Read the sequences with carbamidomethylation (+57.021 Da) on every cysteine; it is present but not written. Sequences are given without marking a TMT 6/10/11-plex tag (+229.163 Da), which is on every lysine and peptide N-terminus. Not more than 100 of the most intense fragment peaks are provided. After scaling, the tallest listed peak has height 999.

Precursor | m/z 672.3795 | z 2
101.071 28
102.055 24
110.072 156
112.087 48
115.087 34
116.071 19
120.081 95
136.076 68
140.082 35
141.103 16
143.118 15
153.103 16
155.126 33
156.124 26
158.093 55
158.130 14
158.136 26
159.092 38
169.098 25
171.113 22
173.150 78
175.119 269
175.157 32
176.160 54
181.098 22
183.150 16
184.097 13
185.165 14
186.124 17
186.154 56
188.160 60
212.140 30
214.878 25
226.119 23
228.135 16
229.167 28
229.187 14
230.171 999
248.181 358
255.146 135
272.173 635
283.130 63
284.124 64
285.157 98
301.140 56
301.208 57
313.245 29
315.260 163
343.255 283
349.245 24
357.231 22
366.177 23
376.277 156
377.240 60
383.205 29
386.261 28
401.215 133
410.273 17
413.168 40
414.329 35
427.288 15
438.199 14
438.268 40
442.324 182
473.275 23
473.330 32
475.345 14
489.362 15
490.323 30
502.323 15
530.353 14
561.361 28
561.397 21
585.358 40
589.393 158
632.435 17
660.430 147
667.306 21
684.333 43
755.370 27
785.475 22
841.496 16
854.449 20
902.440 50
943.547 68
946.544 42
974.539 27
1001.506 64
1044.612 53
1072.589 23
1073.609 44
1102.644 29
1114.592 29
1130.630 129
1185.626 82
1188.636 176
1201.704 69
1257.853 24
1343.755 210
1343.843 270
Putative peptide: LVFAPADEPR
Conf.: 99%
Mods: only the fixed ones
Molecular formula: C59[13C]4H99N14[15N]O17
Precursor error: -0.3 ppm
Bonds covered: 7 of 9
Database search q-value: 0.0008
Ion assignments:
102.055	E immonium
112.087	R-NH3 immonium
120.081	F immonium
158.093	y1-NH3
175.119	y1
230.171	cleaved tag
255.146	y2-NH3
272.173	y2
284.124	int PAD
315.260	a1
343.255	b1
383.205	y3-H2O
401.215	y3
413.168	int PADE
414.329	a2
442.324	b2
561.397	a3
589.393	b3
632.435	a4
660.430	b4
667.306	y6-NH3
684.333	y6
755.370	y7
902.440	y8
943.547	b7
1001.506	y9
1072.589	b8
1343.755	prec

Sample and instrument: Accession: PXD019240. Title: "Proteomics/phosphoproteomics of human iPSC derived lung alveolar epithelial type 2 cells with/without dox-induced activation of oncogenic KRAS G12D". Origin (species): Homo sapiens. Recorded for this sample: strain: iPSC line with NKX2-1 GFP and SFTPC tdTomato reporters; material: iPSC-derived alveolar epithelial type 2 cells; genotype: doxycycline-inducible KRAS G12D in AAVS1; extract: whole proteome; tmt mix: doxycycline vs vehicle. Protease used: trypsin. Acquisition was done on Q Exactive HF-X. Fragments with a clear isotope pattern were recalculated as singly charged ions.